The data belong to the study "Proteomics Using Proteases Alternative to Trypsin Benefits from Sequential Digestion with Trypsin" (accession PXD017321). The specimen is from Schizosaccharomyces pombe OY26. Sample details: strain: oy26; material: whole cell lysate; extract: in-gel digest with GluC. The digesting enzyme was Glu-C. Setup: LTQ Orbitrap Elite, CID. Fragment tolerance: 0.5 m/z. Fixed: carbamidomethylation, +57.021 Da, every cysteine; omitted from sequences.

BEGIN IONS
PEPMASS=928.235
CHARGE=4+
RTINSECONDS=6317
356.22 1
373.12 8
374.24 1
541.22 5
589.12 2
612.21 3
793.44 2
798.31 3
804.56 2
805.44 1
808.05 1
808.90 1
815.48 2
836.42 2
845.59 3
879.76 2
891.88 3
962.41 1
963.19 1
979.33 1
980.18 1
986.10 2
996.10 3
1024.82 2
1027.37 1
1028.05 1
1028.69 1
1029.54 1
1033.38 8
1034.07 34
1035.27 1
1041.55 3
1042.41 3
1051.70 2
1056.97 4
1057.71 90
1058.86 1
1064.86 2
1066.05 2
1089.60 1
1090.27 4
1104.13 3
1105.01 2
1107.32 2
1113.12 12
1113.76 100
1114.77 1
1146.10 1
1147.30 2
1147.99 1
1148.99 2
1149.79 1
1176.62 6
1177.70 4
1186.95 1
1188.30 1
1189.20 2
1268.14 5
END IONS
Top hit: VDRVNVDQDTKDMLKSLGYDQIPVRVLAPAPQE (0.99)
PTMs: none
Chemical formula: C161H265N45O53S
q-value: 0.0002
Protein match: Small ribosomal subunit protein eS17A (rps1701, O42984)
Position in protein: 93-125
Species: Schizosaccharomyces pombe
Neutral mass: 3708.911 Da
Order not fixed by the main ion series: V1-D7, Q8-I22, P23-L27, P29-A30, P31-E33
Peak assignments: 373.12 -> y3, 374.24 -> y3 isotope, 541.22 -> y5, 612.21 -> y6, 798.31 -> b7, 1057.71 -> b28^3, 1113.12 -> b30^3, 1176.62 -> y11, 1177.70 -> y11 isotope